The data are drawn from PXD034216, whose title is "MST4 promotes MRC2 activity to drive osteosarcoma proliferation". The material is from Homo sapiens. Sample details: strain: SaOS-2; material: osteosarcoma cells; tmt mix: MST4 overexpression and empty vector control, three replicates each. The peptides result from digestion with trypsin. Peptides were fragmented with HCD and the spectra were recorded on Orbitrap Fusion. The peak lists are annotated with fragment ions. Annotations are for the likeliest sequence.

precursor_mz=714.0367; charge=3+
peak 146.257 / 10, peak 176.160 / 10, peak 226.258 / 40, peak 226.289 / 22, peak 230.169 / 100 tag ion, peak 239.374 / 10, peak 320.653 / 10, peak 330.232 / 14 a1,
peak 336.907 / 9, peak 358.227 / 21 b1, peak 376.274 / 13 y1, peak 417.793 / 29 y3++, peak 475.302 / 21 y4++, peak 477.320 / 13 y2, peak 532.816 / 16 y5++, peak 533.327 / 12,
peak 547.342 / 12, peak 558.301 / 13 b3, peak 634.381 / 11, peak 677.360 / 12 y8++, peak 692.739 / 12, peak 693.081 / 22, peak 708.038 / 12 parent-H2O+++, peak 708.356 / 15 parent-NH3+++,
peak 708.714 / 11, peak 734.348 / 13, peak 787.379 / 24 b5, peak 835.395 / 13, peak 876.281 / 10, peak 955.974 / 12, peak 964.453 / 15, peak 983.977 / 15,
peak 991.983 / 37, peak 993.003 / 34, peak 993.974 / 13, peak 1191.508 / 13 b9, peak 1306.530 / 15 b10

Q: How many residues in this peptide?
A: Residues: 13.

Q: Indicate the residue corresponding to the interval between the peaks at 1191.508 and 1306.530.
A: The match is aspartate (D): gap 115.022, residue mass 115.027.

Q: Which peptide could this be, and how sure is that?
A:
* [TMT6plex]-QAENDSSN[Deamidated]DDK[TMT6plex]TK[TMT6plex] (confidence 0.95)

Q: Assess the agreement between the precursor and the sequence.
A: The m/z calculates to 714.0373, so the error is -0.8 ppm.

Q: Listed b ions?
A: b1, b3, b5, b9 and b10.

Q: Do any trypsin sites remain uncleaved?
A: Count: 1. Location: after K11.

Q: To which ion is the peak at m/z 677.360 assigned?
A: The signal at m/z 677.360 corresponds to y8++, namely the last 8 residues (SSNDDKTK), charge 2+.